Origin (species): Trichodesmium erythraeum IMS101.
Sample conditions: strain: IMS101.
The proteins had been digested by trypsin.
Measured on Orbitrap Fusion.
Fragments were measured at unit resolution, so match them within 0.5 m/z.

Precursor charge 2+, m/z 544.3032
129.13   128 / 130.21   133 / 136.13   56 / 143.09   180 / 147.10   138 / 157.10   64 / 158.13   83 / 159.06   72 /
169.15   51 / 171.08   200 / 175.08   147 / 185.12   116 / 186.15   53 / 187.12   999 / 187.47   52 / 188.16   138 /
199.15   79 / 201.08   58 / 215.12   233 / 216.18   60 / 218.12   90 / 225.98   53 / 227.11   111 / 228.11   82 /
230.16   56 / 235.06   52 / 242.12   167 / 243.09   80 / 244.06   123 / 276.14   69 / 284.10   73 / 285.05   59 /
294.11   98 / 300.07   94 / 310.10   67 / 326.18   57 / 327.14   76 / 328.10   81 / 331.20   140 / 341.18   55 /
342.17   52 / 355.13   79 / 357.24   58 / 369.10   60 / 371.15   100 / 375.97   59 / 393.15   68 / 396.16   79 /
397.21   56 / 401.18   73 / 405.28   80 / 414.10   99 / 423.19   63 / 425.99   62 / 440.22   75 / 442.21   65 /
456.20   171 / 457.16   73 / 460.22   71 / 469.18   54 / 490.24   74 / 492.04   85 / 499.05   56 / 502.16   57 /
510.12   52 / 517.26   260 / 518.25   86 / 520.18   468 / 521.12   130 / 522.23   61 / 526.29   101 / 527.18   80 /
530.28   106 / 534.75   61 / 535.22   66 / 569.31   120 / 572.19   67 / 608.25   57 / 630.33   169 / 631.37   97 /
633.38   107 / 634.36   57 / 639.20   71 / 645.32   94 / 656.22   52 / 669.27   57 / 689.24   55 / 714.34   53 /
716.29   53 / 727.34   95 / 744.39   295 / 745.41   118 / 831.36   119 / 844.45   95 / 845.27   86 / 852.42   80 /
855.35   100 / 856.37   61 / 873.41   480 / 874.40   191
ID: TLENIGELAK [0.99]
Elemental formula: C47H82N12O17
Matched intensity: 35%
Cleavages seen: 8 of 9
From protein: 16S rRNA (cytosine(967)-C(5))-methyltransferase (Tery_0744, Q118A0)
Matched peaks:
y1-H2O: 129.13
y1: 147.10
a2: 187.12
y2-NH3: 201.08
b2: 215.12
y2: 218.12
b3-H2O: 326.18
y3: 331.20
b4-H2O: 440.22
y4-H2O: 442.21
y4: 460.22
y5: 517.26
y5 13C: 518.25
y6: 630.33
y7-NH3: 727.34
y7: 744.39
y7 13C: 745.41
b8-H2O: 852.42
y8: 873.41
y8 13C: 874.40